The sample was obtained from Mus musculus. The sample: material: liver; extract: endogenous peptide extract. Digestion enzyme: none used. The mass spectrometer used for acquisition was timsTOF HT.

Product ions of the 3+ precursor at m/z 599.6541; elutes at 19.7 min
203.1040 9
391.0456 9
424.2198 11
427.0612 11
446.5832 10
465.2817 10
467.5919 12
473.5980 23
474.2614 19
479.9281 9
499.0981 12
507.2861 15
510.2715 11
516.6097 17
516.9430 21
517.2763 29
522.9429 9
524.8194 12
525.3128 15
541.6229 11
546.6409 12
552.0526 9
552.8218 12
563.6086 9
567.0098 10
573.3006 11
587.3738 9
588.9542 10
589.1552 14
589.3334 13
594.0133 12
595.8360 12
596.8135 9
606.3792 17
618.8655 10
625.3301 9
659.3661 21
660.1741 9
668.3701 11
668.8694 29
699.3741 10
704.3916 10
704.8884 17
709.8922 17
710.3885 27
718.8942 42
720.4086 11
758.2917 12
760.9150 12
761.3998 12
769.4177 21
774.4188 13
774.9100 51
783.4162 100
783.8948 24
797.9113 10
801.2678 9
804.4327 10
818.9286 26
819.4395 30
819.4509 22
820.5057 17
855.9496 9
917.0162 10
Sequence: AVHKAVLTIDETGTEAAA [90%]
Modified residues: none; Molecular formula: C77H129N21O28; Monoisotopic mass: 1795.9316 Da; Precursor error: +4.9 ppm; Explained intensity: 35%; Bond coverage: 8 of 17; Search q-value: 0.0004; Measured neutral mass: 1795.940 Da; Order not fixed by the main ion series: A1-V6, L7-T8, I9-D10, T12-G13
Ion assignments:
203.1040 9 ?
391.0456 9 ?
424.2198 11 ?
427.0612 11 ?
446.5832 10 ?
465.2817 10 ?
467.5919 12 ?
473.5980 23 ?
474.2614 19 ?
479.9281 9 ?
499.0981 12 ?
507.2861 15 ?
510.2715 11 ?
516.6097 17 ?
516.9430 21 ?
517.2763 29 ?
522.9429 9 ?
524.8194 12 b10^2
525.3128 15 ?
541.6229 11 ?
546.6409 12 ?
552.0526 9 ?
552.8218 12 ?
563.6086 9 ?
567.0098 10 ?
573.3006 11 ?
587.3738 9 ?
588.9542 10 ?
589.1552 14 ?
589.3334 13 b11^2
594.0133 12 ?
595.8360 12 ?
596.8135 9 ?
606.3792 17 b6
618.8655 10 ?
625.3301 9 ?
659.3661 21 b13-18^2
660.1741 9 ?
668.3701 11 b13^2
668.8694 29 ?
699.3741 10 ?
704.3916 10 ?
704.8884 17 ?
709.8922 17 b14-18^2
710.3885 27 b14-17^2
718.8942 42 b14^2
720.4086 11 ?
758.2917 12 ?
760.9150 12 ?
761.3998 12 ?
769.4177 21 ?
774.4188 13 b15-18^2
774.9100 51 b15-17^2
783.4162 100 b15^2
783.8948 24 ?
797.9113 10 ?
801.2678 9 ?
804.4327 10 ?
818.9286 26 b16^2
819.4395 30 ?
819.4509 22 ?
820.5057 17 b8
855.9496 9 ?
917.0162 10 ?